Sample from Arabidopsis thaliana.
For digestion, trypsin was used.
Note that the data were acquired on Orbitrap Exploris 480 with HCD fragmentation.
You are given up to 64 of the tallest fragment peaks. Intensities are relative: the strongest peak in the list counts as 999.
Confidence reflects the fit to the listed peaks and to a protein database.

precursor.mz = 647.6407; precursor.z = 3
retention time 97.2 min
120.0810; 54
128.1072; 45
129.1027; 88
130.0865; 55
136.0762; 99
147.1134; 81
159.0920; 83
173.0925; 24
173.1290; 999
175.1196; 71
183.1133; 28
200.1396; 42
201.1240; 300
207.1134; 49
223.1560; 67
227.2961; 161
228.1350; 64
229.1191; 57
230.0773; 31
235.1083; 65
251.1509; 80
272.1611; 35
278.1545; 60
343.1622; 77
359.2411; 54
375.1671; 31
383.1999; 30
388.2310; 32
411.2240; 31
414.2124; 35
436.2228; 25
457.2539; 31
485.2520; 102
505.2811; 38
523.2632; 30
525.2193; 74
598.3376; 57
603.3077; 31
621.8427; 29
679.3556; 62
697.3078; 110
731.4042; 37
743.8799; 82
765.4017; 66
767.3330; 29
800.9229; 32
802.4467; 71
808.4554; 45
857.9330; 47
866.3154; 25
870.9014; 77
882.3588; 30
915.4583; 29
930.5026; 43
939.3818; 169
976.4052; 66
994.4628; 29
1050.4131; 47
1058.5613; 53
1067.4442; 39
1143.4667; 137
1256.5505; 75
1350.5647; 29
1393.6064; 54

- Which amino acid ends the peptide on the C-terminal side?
  Lysine (K).

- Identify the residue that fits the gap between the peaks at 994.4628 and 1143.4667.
  The step is 149.0039; cysteine (C) with methylthio (MMTS) blocking has residue mass 148.9969 and matches it.

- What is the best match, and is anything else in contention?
  #1 SIAYIHIC[Methylthio]DNPYNLMK, high

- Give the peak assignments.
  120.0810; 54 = none
128.1072; 45 = none
129.1027; 88 = y1-H2O
130.0865; 55 = y1-NH3
136.0762; 99 = imm(Y)
147.1134; 81 = y1
159.0920; 83 = none
173.0925; 24 = none
173.1290; 999 = a2
175.1196; 71 = none
183.1133; 28 = b2-H2O
200.1396; 42 = int NL-CO
201.1240; 300 = b2
207.1134; 49 = int AY-CO
223.1560; 67 = int IH-CO
227.2961; 161 = none
228.1350; 64 = int NL
229.1191; 57 = none
230.0773; 31 = int DN
235.1083; 65 = int AY
251.1509; 80 = int IH
272.1611; 35 = b3
278.1545; 60 = y2
343.1622; 77 = none
359.2411; 54 = none
375.1671; 31 = int NPY
383.1999; 30 = y6^2
388.2310; 32 = none
411.2240; 31 = none
414.2124; 35 = int YIH
436.2228; 25 = none
457.2539; 31 = none
485.2520; 102 = int AYIH
505.2811; 38 = y4
523.2632; 30 = none
525.2193; 74 = none
598.3376; 57 = none
603.3077; 31 = none
621.8427; 29 = none
679.3556; 62 = none
697.3078; 110 = y11^2
731.4042; 37 = none
743.8799; 82 = none
765.4017; 66 = y6
767.3330; 29 = b13-NH3^2
800.9229; 32 = none
802.4467; 71 = none
808.4554; 45 = none
857.9330; 47 = none
866.3154; 25 = none
870.9014; 77 = y14^2
882.3588; 30 = none
915.4583; 29 = none
930.5026; 43 = none
939.3818; 169 = none
976.4052; 66 = none
994.4628; 29 = y8
1050.4131; 47 = none
1058.5613; 53 = none
1067.4442; 39 = none
1143.4667; 137 = y9
1256.5505; 75 = y10
1350.5647; 29 = none
1393.6064; 54 = y11

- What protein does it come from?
  Probable galactinol--sucrose galactosyltransferase 4 (RFS4, Q9SYJ4), residues 192 to 207 (shared; other genes: 3).

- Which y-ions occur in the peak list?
  y1, y2, y4, y6, y8, y9, y10, y11 and y14.